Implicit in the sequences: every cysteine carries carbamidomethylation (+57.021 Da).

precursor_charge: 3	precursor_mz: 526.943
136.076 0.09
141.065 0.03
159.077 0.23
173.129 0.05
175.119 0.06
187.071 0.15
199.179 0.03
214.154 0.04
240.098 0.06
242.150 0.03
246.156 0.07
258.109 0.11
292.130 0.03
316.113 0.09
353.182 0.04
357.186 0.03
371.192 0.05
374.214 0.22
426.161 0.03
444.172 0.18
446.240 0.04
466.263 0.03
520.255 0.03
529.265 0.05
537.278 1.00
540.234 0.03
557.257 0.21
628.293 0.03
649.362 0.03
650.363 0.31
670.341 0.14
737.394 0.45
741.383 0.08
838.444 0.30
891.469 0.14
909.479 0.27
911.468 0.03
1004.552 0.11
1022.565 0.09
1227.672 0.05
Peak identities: 175.119 y(1) +R | 246.156 y(2) +A | 374.214 y(3) +Q | 537.278 y(4) +Y | 650.363 y(5) +L | 737.394 y(6) +S | 838.444 y(7) +T | 909.479 y(8) +A | 1022.565 y(9) +L | 187.071 b(2) +DA | 316.113 b(3) +E | 444.172 b(4) +Q | 557.257 b(5) +I | 670.341 b(6) +L | 741.383 b(7) +A | 357.186 y(3)-NH3 | 520.255 y(4)-NH3 | 891.469 y(8)-H2O | 446.240 y(8)-H2O^2 | 1004.552 y(9)-H2O | 426.161 b(4)-H2O | 540.234 b(5)-NH3 | 159.077 a(2) | 529.265 a(5) | 214.154 int QI-CO | 240.098 int EQ-H2O | 242.150 int QI | 258.109 int EQ | 292.130 int YQ | 353.182 int EQI-H2O | 371.192 int EQI | 136.076 imm. Y
Top candidate: DAEQILATSLYQAR
Match confidence: firm
Not ruled out: -
Mods: none
Formula: C68H111N19O24
Explained intensity: 94%
Observed mass: 1577.807 Da
Residues the ladder does not order: D1-A2

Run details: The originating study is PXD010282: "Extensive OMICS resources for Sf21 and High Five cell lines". Organisms in this study: Spodoptera frugiperda and Trichoplusia ni. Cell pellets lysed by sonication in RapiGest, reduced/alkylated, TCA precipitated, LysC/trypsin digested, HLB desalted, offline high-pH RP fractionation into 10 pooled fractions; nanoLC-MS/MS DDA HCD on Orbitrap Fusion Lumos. Sample details: strain: High Five; material: cells; extract: tryptic peptides, high pH reversed-phase prefractionated; method: MaxQuant Andromeda peak list, HCD FTMS. Cleavage enzyme: trypsin. Where isotope peaks gave a fragment's charge, it was converted to its singly charged m/z.